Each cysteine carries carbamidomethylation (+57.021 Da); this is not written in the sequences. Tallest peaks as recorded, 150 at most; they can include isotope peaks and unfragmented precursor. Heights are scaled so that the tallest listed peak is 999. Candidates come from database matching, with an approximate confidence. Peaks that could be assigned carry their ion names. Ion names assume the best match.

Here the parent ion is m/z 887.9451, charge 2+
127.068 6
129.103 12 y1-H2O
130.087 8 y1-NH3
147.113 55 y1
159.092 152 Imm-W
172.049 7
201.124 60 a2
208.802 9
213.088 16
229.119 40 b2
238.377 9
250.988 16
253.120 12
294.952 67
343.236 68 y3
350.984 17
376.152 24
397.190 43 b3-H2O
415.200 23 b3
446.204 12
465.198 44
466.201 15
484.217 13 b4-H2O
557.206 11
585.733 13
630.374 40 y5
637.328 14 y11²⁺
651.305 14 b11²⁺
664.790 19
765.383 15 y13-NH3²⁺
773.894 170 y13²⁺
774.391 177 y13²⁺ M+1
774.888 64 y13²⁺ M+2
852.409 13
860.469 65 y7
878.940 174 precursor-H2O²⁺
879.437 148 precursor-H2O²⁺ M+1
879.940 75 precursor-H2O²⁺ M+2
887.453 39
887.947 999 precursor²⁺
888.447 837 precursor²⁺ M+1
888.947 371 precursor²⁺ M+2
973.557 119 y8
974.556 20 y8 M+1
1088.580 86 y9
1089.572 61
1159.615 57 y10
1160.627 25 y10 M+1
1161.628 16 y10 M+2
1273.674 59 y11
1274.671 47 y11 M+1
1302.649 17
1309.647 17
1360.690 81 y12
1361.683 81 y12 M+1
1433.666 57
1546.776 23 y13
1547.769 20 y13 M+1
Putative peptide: EVWSNADLTERMPVK (confidence 99%)
Mods: none
Elemental formula: C77H123N21O25S
Error: +2.1 ppm
Cleavages seen: 11 of 14
Protein: Myosin light chain kinase family member 4 (MYLK4, Q86YV6)
Organism: Homo sapiens
Residues whose order the peaks leave open: E1-V2, T9-E10, P13-V14

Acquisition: The sample material stems from Homo sapiens. The protein sample was treated with trypsin for digestion. Fragmentation | HCD.